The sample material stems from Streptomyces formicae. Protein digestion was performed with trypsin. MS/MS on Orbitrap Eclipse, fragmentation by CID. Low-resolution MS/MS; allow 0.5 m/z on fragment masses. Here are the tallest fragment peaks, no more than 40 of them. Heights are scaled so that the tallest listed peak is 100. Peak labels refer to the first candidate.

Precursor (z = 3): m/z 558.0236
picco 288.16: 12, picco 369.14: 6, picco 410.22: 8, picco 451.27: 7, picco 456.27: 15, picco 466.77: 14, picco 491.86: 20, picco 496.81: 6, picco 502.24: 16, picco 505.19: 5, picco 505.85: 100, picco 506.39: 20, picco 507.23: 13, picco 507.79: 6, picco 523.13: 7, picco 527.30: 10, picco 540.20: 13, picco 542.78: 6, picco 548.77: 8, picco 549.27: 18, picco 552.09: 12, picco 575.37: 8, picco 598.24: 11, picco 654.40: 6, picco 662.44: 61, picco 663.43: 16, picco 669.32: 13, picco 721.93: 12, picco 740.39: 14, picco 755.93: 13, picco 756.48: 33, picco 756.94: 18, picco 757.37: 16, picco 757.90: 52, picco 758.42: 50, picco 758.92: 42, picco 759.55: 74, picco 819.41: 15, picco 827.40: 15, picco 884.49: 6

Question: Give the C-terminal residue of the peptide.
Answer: Lysine, symbol K.

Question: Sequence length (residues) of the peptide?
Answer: 7 amino acid residues.

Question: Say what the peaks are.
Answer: y_1 +K(tmtpro) 451.27 | y_3 +PN 662.44 | b_1^2 +(tmtpro)-K(tmtpro) 369.14 | b_3^2 +SS 456.27 | b_4^2 +V 505.85 | b_4-18^2 496.81 | prec-18^3 552.09 | y_3 M+1 663.43

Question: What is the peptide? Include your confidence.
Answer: (tmtpro)-K(tmtpro)SSVPNK(tmtpro)
Estimated confidence: strong, 85%
Alternative assignments: something unlisted, very weak, 15%

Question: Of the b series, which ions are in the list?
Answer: b1, b3 and b4.

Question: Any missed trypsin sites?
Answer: Cleavage did not occur after K1; the total is 1.

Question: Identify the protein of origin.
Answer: Probable transcriptional regulatory protein KY5_1305c (KY5_1305c, A0A291Q478), residues 58 to 64 (not unique: other genes encoding it, 1).